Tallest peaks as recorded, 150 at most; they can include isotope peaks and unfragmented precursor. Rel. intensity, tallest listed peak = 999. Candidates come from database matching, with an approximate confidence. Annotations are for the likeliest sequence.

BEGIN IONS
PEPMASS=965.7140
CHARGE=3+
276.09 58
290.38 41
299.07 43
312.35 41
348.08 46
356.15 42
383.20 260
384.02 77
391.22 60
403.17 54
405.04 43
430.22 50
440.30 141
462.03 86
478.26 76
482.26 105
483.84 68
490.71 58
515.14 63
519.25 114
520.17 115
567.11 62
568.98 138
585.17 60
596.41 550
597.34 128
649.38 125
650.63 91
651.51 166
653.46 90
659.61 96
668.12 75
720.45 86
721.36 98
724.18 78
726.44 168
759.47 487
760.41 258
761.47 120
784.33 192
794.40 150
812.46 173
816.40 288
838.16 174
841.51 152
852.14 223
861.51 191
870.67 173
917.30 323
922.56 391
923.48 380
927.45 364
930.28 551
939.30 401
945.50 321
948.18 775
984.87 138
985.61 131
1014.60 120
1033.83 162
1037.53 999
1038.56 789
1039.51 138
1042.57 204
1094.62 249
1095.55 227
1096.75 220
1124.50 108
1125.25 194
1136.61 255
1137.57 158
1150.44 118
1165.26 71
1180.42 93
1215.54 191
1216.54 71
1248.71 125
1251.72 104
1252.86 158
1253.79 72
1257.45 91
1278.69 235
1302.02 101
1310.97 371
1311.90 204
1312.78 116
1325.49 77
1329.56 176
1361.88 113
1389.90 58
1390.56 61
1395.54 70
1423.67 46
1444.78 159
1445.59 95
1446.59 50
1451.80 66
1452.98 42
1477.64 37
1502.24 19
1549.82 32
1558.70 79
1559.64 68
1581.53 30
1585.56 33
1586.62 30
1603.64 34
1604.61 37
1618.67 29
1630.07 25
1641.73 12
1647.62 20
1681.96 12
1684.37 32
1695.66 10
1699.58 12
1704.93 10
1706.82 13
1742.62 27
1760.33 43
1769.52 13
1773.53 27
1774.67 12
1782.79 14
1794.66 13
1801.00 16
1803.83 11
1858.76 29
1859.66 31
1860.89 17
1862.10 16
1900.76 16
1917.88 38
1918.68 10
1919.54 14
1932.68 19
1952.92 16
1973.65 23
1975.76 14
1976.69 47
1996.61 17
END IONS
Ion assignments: 312.35 = y2, 383.20 = y3, 482.26 = y4, 596.41 = y5, 759.47 = y6, 922.56 = y7, 462.03 = y7++, 1037.53 = y8, 519.25 = y8++, 1136.61 = y9, 568.98 = y9++, 1451.80 = y12, 726.44 = y12++, 841.51 = y14++, 984.87 = y16++, 1042.57 = y17++, 1252.86 = y20++, 1310.97 = y21++, 276.09 = b2, 391.22 = b3, 520.17 = b4, 649.38 = b5, 812.46 = b6, 927.45 = b7, 1329.56 = b10, 1558.70 = b12, 1858.76 = b15, 930.28 = b15++, 1973.65 = b16, 1150.44 = b18++, 1257.45 = b20++, 794.40 = b6-H2O, 1742.62 = b14-NH3, 784.33 = y13++ or a6, 384.02 = y3 isotope, 597.34 = y5 isotope, 760.41 = y6 isotope, 1038.56 = y8 isotope, 1137.57 = y9 isotope, 1452.98 = y12 isotope, 1559.64 = b12 isotope, 1859.66 = b15 isotope
Best match: M(+15.99)KDEEYDD(+57.02)DDDNSNVDYYNVAHR (45%); M(+15.99)KDEEYDDD(+57.02)DDNSNVDYYNVAHR (25%)
Observed mass: 2894.120 Da

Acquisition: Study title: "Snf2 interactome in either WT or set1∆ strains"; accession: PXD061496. This one is from Saccharomyces cerevisiae. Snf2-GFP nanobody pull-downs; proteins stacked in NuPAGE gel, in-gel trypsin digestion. Sample conditions: material: Snf2-GFP affinity purification; extract: GFP nanobody pull-down, in-gel trypsin digest. The proteins underwent trypsin digestion. Data acquired on Orbitrap Fusion. Fragment tolerance: 0.5 m/z.